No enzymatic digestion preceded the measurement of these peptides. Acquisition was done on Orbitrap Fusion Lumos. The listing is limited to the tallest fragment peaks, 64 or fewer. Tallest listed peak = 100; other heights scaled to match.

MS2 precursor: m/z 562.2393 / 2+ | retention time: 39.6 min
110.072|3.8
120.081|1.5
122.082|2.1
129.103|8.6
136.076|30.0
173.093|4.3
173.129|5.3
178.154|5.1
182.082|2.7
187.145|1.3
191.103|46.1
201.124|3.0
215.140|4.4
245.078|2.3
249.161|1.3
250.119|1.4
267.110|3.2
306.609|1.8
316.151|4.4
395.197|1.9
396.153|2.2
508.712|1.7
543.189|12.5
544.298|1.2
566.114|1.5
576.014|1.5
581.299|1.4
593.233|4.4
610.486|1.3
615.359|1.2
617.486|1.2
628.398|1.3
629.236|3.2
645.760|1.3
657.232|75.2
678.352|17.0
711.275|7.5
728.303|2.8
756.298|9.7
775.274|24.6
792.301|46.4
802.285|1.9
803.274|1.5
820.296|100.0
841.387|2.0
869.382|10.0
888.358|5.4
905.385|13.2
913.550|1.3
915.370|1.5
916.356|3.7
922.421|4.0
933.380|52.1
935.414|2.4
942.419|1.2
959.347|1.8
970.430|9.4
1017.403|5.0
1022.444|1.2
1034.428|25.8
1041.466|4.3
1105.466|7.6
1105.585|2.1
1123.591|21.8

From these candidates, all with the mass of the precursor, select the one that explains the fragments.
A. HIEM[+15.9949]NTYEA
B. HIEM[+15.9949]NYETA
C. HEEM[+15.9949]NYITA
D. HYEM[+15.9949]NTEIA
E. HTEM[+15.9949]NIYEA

C, peptide HEEM[+15.9949]NYITA. A count of matched b and y ions gives 2 for A, 3 for B, 9 for C, 2 for D and 3 for E.

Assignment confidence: confident
Fragment ions: 110.072 (immonium H) | 136.076 (immonium Y) | 173.093 (y2-H2O) | 187.145 (internal-IT-CO) | 191.103 (y2) | 215.140 (internal-IT) | 267.110 (b2) | 396.153 (b3) | 508.712 (b8-H2O++) | 543.189 (b4) | 581.299 (y5) | 593.233 (b5-CH4SO) | 629.236 (a5) | 657.232 (b5) | 756.298 (b6-CH4SO) | 792.301 (a6) | 802.285 (b6-H2O) | 803.274 (b6-NH3) | 820.296 (b6) | 869.382 (b7-CH4SO) | 905.385 (a7) | 915.370 (b7-H2O) | 916.356 (b7-NH3) | 922.421 (y8-CH4SO) | 933.380 (b7) | 970.430 (b8-CH4SO) | 1017.403 (b8-NH3) | 1034.428 (b8)